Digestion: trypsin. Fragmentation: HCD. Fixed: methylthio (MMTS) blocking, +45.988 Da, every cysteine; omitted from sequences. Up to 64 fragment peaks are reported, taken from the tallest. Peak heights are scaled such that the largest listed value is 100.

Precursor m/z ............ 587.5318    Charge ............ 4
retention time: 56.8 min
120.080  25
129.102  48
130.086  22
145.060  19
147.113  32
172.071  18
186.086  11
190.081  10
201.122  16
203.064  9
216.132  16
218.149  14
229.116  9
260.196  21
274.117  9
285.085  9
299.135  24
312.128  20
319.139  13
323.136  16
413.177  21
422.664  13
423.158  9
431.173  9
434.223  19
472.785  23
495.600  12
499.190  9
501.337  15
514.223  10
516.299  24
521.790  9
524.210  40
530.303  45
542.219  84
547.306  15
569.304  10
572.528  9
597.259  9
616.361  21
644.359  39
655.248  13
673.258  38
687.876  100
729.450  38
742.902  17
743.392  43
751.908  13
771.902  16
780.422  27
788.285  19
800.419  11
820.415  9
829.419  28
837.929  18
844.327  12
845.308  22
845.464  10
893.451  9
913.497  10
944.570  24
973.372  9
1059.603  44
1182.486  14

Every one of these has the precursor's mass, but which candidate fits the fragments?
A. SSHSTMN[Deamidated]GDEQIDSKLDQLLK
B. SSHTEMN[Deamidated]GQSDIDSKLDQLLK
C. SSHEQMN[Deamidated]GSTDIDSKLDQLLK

Answer: B (SSHTEMN[Deamidated]GQSDIDSKLDQLLK).

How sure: secure, 99%
Matched peaks:
m/z 147.113: y1
m/z 260.196: y2
m/z 501.337: y4
m/z 616.361: y5
m/z 729.450: y6
m/z 944.570: y8
m/z 472.785: y8 2+
m/z 1059.603: y9
m/z 530.303: y9 2+
m/z 644.359: y11 2+
m/z 687.876: y12 2+
m/z 751.908: y13 2+
m/z 780.422: y14 2+
m/z 837.929: y15 2+
m/z 312.128: b3
m/z 413.177: b4
m/z 542.219: b5
m/z 673.258: b6
m/z 788.285: b7
m/z 845.308: b8
m/z 423.158: b8 2+
m/z 973.372: b9
m/z 129.102: y1-H2O
m/z 130.086: y1-NH3
m/z 521.790: y9-NH3 2+
m/z 742.902: y13-H2O 2+
m/z 743.392: y13-NH3 2+
m/z 771.902: y14-NH3 2+
m/z 829.419: y15-NH3 2+
m/z 524.210: b5-H2O
m/z 655.248: b6-H2O
m/z 514.223: a5
m/z 186.086: int(GQ)
m/z 201.122: int(DI-CO)
m/z 203.064: int(SD)
m/z 216.132: int(SK)
m/z 229.116: int(DI)
m/z 431.173: int(SDID)